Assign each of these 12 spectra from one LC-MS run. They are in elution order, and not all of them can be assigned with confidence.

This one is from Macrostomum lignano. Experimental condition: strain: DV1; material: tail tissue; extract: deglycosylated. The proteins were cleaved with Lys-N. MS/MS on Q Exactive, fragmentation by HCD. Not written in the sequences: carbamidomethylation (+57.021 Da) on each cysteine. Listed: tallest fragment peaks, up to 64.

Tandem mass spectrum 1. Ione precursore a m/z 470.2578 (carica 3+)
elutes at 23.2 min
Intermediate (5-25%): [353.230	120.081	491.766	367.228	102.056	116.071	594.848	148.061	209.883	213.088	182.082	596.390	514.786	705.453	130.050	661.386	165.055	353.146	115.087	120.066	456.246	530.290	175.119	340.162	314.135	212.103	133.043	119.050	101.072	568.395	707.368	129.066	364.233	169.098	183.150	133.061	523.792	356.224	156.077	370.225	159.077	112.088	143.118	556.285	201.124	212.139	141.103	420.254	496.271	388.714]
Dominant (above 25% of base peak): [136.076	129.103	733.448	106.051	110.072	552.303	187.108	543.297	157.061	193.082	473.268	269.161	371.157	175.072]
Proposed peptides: {"VLRQVHPDTGISS": "confident, 99%"}
Labelled peaks:
Imm-Q	101.072
y1	106.051
Imm-H	110.072
Imm-R-17	112.088
y2-18	175.072
y2	193.082
PDT internal	314.135
b6(2+)	367.228
PDTG internal	371.157
b8(2+)	473.268
b9-18(2+)	514.786
b9(2+)	523.792
b10-18(2+)	543.297
b10(2+)	552.303
a5	568.395
b5	596.390
a6	705.453
b6	733.448

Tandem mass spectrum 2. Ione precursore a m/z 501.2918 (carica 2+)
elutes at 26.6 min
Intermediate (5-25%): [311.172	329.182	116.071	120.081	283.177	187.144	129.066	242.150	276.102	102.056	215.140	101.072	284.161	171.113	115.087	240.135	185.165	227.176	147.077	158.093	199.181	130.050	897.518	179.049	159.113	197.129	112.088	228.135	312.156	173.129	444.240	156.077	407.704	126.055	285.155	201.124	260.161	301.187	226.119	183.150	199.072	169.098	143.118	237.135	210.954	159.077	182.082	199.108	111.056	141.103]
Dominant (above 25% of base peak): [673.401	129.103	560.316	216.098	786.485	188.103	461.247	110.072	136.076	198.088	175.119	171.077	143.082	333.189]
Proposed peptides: {"NTLLVQGTR": "confident, 99%"}
Labelled peaks:
Imm-Q	101.072
Imm-R-17	112.088
y1-17	158.093
GT internal	159.077
y1	175.119
TL-28 internal	187.144
a2	188.103
TL-18 internal	197.129
b2-18	198.088
b2-17	199.072
LL-28 internal	199.181
TL internal	215.140
b2	216.098
LL internal	227.176
VQ internal	228.135
VQG internal	285.155
a3	301.187
b3-18	311.172
b3-17	312.156
b3	329.182
y3	333.189
y4	461.247
y5	560.316
y6	673.401
y7	786.485

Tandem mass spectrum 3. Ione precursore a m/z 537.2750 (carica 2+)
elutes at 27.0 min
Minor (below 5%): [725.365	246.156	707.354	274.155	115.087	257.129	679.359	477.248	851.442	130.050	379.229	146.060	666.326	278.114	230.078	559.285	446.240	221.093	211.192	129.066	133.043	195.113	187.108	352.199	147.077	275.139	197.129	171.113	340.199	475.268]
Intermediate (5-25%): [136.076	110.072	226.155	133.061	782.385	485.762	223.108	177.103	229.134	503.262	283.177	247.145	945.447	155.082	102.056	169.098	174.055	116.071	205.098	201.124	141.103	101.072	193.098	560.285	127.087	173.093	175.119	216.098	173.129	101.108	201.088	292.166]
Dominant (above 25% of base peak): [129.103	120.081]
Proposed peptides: {"KYGPKGYGFG": "fairly confident, 95%"}
Labelled peaks:
a1	101.108
Imm-F	120.081
Imm-Y	136.076
y2-18	205.098
y2	223.108
b2-18	274.155
b2-17	275.139
GYG internal	278.114
GPK internal	283.177
b2	292.166
GPKG internal	340.199
b4	446.240
PKGYG internal	503.262
y7	725.365
y8	782.385
b8	851.442
y9	945.447

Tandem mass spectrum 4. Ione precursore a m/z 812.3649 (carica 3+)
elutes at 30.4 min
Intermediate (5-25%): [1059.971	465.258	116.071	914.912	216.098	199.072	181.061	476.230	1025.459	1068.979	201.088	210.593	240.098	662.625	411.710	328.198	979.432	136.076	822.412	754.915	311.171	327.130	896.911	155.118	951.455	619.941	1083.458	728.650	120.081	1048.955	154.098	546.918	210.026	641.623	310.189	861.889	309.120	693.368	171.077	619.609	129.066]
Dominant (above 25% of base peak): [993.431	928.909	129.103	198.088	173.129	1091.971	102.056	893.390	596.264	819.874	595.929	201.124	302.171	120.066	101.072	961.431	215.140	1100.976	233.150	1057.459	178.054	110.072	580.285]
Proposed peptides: {"KAQHDLEESEERADM[Oxidation]AEQSLT selected as M+2": "fairly confident, 85%", "other": "doubtful, 15%"}
Labelled peaks:
Imm-Q	101.072
y1-18	102.056
Imm-H	110.072
y1	120.066
SL-28 internal	173.129
QS-18 internal	198.088
AE internal	201.088
SL internal	201.124
y2-18	215.140
QS internal	216.098
y2	233.150
y3-18	302.171
b3-18	310.189
b3-17	311.171
b3	328.198
b7(2+)	411.710
b4	465.258
b8(2+)	476.230
b5	580.285
b6	693.368
b14(2+)	819.874
b7	822.412
b15(2+)	893.390
b16(2+)	928.909
b8	951.455
b17(2+)	993.431
b18-17(2+)	1048.955
b18(2+)	1057.459
b19-18(2+)	1091.971
b19(2+)	1100.976

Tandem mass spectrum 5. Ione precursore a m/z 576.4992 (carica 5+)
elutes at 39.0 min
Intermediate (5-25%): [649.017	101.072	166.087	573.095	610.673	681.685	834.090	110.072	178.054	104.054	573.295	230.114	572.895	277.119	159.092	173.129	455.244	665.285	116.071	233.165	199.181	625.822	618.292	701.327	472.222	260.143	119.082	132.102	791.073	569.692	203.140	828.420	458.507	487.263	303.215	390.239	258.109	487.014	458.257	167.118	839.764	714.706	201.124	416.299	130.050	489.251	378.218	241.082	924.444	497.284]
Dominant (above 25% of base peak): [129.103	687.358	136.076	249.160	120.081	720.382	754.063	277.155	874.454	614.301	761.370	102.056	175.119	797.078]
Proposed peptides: {"KMTQETVDDLERVKRDMEEQIKR selected as M+1": "confident, 99%"}
Labelled peaks:
Imm-Q	101.072
Imm-E	102.056
Imm-M	104.054
y1	175.119
b2	260.143
y2	303.215
y3	416.299
b4-17	472.222
b4	489.251
prec-17(5+)	572.895
prec-17(5+)+i	573.095
prec-17(5+)+2i	573.295
y14(3+)	610.673
b5	618.292
y15(3+)	649.017
y16(3+)	687.358
b6-18	701.327
y17(3+)	720.382
y18(3+)	754.063
y19(3+)	797.078
b14-18(2+)	828.420
y20(3+)	839.764

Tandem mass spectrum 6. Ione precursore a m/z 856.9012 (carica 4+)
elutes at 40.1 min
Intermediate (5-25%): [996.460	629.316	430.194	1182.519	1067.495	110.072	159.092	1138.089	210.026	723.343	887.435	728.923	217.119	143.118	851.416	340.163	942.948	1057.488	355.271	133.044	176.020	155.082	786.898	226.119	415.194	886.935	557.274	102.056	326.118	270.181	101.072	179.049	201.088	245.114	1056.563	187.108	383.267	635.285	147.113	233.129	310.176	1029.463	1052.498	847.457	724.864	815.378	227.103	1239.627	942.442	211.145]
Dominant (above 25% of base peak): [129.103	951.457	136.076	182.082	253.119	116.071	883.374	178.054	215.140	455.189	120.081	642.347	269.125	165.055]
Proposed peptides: {"KNGDSAAVDVCSRVLEAEPGNADALCNRAEAY selected as M+2": "fairly confident, 90%"}
Labelled peaks:
Imm-E	102.056
Imm-C(cam)	133.044
Imm-Y	136.076
y1	182.082
b2-17	226.119
y2	253.119
PGN internal	269.125
PGNA internal	340.163
b4	415.194
PGNAD internal	455.189
y6	723.343
b15(2+)	786.898
b16(2+)	851.416
y7	883.374
b17(2+)	886.935
b17(2+)+i	887.435
b18-18(2+)	942.442
b18-17(2+)	942.948
b18(2+)	951.457
y8	996.460
b30(3+)	1057.488
y9	1067.495
y10	1182.519

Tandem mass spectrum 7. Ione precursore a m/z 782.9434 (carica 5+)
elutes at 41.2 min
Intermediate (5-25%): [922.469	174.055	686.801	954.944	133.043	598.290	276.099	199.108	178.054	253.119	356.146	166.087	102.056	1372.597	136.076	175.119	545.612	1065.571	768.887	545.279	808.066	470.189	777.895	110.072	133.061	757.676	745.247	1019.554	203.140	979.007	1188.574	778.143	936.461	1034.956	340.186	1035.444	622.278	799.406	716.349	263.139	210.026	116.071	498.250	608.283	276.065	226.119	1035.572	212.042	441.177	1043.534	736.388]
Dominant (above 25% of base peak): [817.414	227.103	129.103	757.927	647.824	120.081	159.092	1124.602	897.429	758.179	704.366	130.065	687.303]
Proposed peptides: {"KNYPHSDNTWEPEENCDCPEIVAEFESTRAER selected as M+1": "fairly confident, 90%"}
Labelled peaks:
Imm-E	102.056
Imm-H	110.072
Imm-F	120.081
Imm-C(cam)	133.043
Imm-Y	136.076
Imm-W	159.092
y1	175.119
b2-17	226.119
PEI internal	340.186
EPE internal	356.146
PEEN internal	470.189
y8(2+)	498.250
y14(3+)	545.279
y14(3+)+i	545.612
y10(2+)	598.290
b10(2+)	622.278
y11(2+)	647.824
b11(2+)	686.801
b11(2+)+i	687.303
y12(2+)	704.366
PEENCD internal	745.247
y13(2+)	768.887
y14(2+)	817.414
y15(2+)	897.429
y16(2+)	954.944
y17(2+)	1034.956
b11	1372.597

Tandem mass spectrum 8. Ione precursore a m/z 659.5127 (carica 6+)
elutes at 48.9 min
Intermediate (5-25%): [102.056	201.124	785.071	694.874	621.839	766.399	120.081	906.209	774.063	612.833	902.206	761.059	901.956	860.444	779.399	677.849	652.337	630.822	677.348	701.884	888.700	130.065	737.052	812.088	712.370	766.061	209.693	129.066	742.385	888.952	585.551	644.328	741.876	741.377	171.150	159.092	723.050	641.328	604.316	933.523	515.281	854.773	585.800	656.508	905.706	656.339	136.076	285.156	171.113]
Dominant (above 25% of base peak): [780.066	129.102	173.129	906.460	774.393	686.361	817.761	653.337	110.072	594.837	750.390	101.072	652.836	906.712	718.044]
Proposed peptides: {"KSLADEIRDLTEQLGEGGRNVHEVDKARRRLEME selected as M+2": "fairly confident, 85%", "other": "doubtful, 15%"}
Labelled peaks:
Imm-Q	101.072
Imm-E	102.056
Imm-H	110.072
b5	515.281
y9(2+)	594.837
b11-18(2+)	612.833
b11(2+)	621.839
b6	644.328
prec-17(6+)	656.339
prec-17(6+)+i	656.508
b12-18(2+)	677.348
b12-17(2+)	677.849
b12(2+)	686.361
y11(2+)	701.884
y18(3+)	718.044
b13-17(2+)	741.876
b13-17(2+)+i	742.385
b13(2+)	750.390
y19(3+)	761.059
y12(2+)	766.399
y20(3+)	780.066
y21(3+)	817.761
y22(3+)	860.444

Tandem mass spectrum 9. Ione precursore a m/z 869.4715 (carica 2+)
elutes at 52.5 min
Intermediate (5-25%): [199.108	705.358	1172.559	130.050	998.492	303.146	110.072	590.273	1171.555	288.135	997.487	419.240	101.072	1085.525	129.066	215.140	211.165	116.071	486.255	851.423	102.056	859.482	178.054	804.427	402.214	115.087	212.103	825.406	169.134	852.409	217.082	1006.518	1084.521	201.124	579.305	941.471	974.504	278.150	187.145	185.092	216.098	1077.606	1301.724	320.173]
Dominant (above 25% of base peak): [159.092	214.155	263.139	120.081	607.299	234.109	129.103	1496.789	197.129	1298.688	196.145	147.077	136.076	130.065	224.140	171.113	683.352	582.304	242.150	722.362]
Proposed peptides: {"QLPTPNIDRVLAWSQ": "fairly confident, 90%"}
Labelled peaks:
a1	101.072
y1-18	129.066
y1-17	130.050
y1	147.077
Imm-W	159.092
a2	214.155
y2-18	216.098
y2-17	217.082
b2-18	224.140
y2	234.109
b2	242.150
y7	859.482
y8	974.504
y11	1298.688
b12-17	1301.724
y13	1496.789

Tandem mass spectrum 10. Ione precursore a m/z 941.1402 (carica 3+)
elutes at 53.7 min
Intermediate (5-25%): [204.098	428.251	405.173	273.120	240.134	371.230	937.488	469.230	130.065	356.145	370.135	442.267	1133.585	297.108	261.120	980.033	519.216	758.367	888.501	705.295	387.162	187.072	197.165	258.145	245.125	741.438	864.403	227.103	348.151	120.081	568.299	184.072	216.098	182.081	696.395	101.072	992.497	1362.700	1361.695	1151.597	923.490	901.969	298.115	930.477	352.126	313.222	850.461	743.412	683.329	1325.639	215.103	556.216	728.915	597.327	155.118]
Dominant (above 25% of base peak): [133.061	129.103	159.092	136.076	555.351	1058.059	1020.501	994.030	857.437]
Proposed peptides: {"KALDNTDVYILDLGDRAIQWNGSGAN selected as M+2": "confident, 99%"}
Labelled peaks:
Imm-Q	101.072
y1	133.061
Imm-Y	136.076
Imm-W	159.092
y2-17	187.072
y2	204.098
DV internal	215.103
NT internal	216.098
y3	261.120
GSGA internal	273.120
b3	313.222
y4	348.151
y5-18	387.162
y5	405.173
b4	428.251
y6	519.216
y7	705.295
b7	758.367
b8	857.437
b16(2+)	901.969
b17(2+)	937.488
b18(2+)	994.030
b9	1020.501
b19(2+)	1058.059
b10	1133.585
b12	1361.695
b12+i	1362.700

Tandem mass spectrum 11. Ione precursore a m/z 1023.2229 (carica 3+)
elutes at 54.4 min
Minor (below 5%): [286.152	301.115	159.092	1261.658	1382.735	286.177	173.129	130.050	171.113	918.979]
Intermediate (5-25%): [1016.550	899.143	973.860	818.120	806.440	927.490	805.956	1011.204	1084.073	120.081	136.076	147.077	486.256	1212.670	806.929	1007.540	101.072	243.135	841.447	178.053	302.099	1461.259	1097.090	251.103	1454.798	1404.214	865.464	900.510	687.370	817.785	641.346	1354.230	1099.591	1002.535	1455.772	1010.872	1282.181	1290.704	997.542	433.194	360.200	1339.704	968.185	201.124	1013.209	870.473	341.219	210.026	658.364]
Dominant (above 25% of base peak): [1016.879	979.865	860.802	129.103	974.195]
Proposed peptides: {"KLEDELQSINRERLELAEQLNAIGRQ selected as M+2": "fairly confident, 90%"}
Labelled peaks:
Imm-Q	101.072
y1-17	130.050
y1	147.077
IG internal	171.113
SI-28 internal	173.129
SI internal	201.124
LE internal	243.135
y2-17	286.152
y3	360.200
b4	486.256
y6-17	641.346
y6	658.364
y14(2+)	805.956
y15(2+)	870.473
y23(3+)	899.143
b15-17(2+)	918.979
b15(2+)	927.490
prec-18(3+)	1016.550
prec-17(3+)	1016.879
b18(2+)	1084.073
y19-17(2+)	1097.090
y10	1099.591
y11	1212.670
b21(2+)	1261.658
y22-17(2+)	1282.181
y22(2+)	1290.704
y23-17(2+)	1339.704
y24-17(2+)	1404.214
y13	1454.798

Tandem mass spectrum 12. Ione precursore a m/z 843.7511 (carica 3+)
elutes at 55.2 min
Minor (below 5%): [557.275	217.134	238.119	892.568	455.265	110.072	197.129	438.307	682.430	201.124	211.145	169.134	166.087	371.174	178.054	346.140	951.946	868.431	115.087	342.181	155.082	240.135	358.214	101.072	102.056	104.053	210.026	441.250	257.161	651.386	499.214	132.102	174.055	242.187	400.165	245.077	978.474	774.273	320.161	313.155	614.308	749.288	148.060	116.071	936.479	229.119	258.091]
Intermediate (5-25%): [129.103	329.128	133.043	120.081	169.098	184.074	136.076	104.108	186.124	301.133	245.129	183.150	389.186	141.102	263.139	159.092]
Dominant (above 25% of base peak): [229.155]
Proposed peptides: {"KIPVPFPLPDTNACDSM[Oxidation]APACPL selected as M+2": "leaning, 70%", "KIPVPFPLP[Oxidation]DTNACDSMAPACPL selected as M+2": "doubtful, 15%", "other": "doubtful, 15%"}
Labelled peaks for the leading candidate:
Imm-M	104.053
Imm-F	120.081
y1	132.102
Imm-C(cam)	133.043
b4-17(2+)	211.145
y2	229.155
APA internal	240.135
b2	242.187
PAC internal	329.128
PFP internal	342.181
FPL internal	358.214
y3-18	371.174
y3	389.186
APAC internal	400.165
b4	438.307
PVPF internal	441.250
PFPL internal	455.265
PDTNA internal	499.214
y5	557.275
PVPFPL internal	651.386
b6	682.430
b16-17(2+)	868.431
b8	892.568